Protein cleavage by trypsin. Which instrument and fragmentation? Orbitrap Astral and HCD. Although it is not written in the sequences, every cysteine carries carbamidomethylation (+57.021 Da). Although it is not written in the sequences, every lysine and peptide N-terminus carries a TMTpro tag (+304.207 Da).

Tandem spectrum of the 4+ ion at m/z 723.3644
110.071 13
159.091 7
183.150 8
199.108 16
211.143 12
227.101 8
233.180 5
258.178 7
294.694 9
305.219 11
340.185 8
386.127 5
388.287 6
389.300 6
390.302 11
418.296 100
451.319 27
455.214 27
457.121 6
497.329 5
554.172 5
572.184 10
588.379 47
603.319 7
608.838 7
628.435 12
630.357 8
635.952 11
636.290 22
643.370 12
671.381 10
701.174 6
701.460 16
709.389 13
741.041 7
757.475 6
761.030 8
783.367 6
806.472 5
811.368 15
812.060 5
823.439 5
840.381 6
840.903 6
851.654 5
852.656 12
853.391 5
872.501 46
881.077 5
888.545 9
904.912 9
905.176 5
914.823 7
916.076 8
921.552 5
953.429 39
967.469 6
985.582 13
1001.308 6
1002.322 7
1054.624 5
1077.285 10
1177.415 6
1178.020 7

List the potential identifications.
IPLEDIPEDDDECSAWLHK
Probability correct: 99%

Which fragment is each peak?
110.071 [imm. H], 159.091 [imm. W], 183.150 [PL-CO internal], 199.108 [PE-CO internal], 211.143 [PL internal], 227.101 [PE internal], 294.694 [y2²⁺], 340.185 [PLE internal], 390.302 [a1], 418.296 [b1], 451.319 [y1], 455.214 [PLED internal], 572.184 [PEDDD internal], 588.379 [y2], 603.319 [y7²⁺], 628.435 [b3], 635.952 [y13³⁺], 636.290 [y13³⁺+i], 701.460 [y3], 757.475 [b4], 840.381 [y11²⁺], 872.501 [b5], 904.912 [y12²⁺], 953.429 [y13²⁺], 985.582 [b6]